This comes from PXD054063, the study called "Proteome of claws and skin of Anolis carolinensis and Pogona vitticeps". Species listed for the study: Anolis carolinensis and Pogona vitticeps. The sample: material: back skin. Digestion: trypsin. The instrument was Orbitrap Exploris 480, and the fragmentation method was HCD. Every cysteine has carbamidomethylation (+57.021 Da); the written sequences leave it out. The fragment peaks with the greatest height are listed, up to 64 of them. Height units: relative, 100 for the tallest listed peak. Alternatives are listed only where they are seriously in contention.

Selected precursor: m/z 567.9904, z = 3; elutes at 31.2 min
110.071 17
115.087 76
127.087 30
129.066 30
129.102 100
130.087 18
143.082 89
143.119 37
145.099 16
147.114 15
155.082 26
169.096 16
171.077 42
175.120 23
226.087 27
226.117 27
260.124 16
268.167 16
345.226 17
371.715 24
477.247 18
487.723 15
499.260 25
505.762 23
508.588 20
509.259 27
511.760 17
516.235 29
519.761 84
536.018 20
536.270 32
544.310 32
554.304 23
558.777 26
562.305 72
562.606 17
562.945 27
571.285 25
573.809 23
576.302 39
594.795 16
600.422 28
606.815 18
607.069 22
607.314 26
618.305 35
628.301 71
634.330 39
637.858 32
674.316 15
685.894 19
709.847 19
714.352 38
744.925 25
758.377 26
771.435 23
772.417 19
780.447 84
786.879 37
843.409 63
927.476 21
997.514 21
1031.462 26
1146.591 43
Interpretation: AAATLKSENSEIRLAK (fairly confident)
Mods: none
Elemental formula: C72H128N22O25
Calculated monoisotopic mass: 1700.9421 Da
Precursor mass error: +4.3 ppm
Explained intensity: 35%
Cleavages seen: 8 of 15
Protein match: Protein disulfide-isomerase (P4HB, A0A6J0VCC3)
Position in protein: 73-88
Organism: Pogona vitticeps
Precursor neutral mass: 1700.949 Da
Residues whose order the peaks leave open: T4-L5, S7-E8, N9-E11, I12-A15
Matched peaks: {"115.09": "a2+", "129.10": "y1-H2O+", "130.09": "y1-NH3+", "143.08": "b2+", "147.11": "y1+", "544.31": "y15+++", "562.31": "p-NH3+++", "573.81": "y10++", "600.42": "y5+", "637.86": "y11++", "685.89": "y12-NH3++", "744.93": "y13++", "771.44": "y14-H2O++", "772.42": "b8+", "780.45": "y14++", "1146.59": "y10+"}